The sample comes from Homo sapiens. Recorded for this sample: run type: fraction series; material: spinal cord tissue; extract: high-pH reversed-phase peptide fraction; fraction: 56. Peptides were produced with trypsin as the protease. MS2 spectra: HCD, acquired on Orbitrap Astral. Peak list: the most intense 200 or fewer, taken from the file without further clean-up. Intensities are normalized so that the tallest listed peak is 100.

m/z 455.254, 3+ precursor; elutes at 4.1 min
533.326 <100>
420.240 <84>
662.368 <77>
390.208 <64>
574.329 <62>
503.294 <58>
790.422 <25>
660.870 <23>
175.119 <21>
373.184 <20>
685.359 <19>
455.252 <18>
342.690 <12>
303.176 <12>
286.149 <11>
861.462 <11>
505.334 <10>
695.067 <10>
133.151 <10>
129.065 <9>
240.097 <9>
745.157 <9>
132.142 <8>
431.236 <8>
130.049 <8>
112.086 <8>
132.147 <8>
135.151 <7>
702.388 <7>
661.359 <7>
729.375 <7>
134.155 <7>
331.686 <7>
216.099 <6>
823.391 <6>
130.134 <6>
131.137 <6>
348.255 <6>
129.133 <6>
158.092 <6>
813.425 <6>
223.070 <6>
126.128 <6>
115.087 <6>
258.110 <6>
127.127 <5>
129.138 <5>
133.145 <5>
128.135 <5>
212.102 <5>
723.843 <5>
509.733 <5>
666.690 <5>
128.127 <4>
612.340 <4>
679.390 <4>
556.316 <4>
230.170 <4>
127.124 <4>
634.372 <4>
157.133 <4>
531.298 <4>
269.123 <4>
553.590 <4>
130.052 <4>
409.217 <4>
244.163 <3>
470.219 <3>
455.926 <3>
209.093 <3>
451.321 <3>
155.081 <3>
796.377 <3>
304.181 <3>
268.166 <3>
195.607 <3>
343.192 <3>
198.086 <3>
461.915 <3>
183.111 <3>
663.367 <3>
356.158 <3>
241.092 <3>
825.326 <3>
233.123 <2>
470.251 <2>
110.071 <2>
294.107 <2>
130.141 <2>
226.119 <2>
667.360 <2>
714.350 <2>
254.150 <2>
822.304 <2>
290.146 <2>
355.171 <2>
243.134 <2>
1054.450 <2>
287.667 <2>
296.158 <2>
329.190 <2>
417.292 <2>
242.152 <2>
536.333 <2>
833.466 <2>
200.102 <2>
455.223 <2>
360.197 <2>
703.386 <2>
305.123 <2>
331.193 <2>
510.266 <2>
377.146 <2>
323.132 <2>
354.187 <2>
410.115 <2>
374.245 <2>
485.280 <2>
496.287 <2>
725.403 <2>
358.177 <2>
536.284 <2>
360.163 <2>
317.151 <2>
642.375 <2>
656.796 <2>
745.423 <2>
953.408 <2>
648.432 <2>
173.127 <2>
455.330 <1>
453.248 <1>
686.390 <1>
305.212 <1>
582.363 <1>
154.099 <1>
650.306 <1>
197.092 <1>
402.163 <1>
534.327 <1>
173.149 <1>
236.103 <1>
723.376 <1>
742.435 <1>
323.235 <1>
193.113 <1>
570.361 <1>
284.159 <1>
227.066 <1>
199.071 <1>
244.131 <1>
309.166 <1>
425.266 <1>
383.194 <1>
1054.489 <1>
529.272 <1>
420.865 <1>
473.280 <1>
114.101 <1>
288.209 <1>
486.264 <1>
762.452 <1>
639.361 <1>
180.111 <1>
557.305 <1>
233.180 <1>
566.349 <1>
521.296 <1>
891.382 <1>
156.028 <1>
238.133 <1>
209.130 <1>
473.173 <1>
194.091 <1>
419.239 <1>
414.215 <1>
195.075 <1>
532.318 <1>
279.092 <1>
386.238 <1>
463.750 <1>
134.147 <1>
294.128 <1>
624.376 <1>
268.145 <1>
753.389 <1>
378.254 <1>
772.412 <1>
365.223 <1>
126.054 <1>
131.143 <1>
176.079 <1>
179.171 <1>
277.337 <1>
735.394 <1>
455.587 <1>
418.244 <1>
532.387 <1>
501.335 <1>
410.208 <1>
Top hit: (+304.21)-DLEQAISQR [99%]
Mods: a TMTpro tag on the N-terminus | Theoretical neutral mass: 1362.7428 Da | Share of listed intensity explained: 70% | Bonds covered: 8 of 8 | Protein's organism: Homo sapiens | Observed mass: 1362.740 Da
Marked peaks: Imm-R-NH3 at 112.09; reporter at 126.13; reporter at 127.12; reporter at 127.13; reporter at 128.13; reporter at 128.14; reporter at 129.13; reporter at 129.14; reporter at 130.13; reporter at 130.14; reporter at 131.14; reporter at 131.14; reporter at 132.14; reporter at 132.15; reporter at 133.15; reporter at 133.15; reporter at 134.15; reporter at 134.16; reporter at 135.15; y(1)-NH3 at 158.09; y(1) at 175.12; y(3)(2+) at 195.61; int. SQ-H2O at 198.09; int. QA at 200.10; int. SQ at 216.10; int. EQ-H2O at 240.10; int. LE at 243.13; int. EQ at 258.11; y(2)-NH3 at 286.15; y(5)(2+) at 287.67; y(2) at 303.18; y(2) iso1 at 304.18; tag ion at 305.21; y(6)-H2O(2+) at 342.69; y(6)-H2O(2+) iso1 at 343.19; y(3)-NH3 at 373.18; y(3) at 390.21; b(1) at 420.24; prec(3+) at 455.25; prec(3+) iso1 at 455.59; y(8)-H2O(2+) at 463.75; y(4)-H2O at 485.28; y(4)-NH3 at 486.26; y(4) at 503.29; a(2) at 505.33; b(2) at 533.33; b(2) iso1 at 534.33; y(5)-H2O at 556.32; y(5)-NH3 at 557.31; y(5) at 574.33; a(3) at 634.37; b(3) at 662.37; b(3) iso1 at 663.37; y(6)-NH3 at 685.36; y(6) at 702.39; y(6) iso1 at 703.39; b(4)-H2O at 772.41; b(4) at 790.42; y(7)-H2O at 813.43; a(5) at 833.47; b(5) at 861.46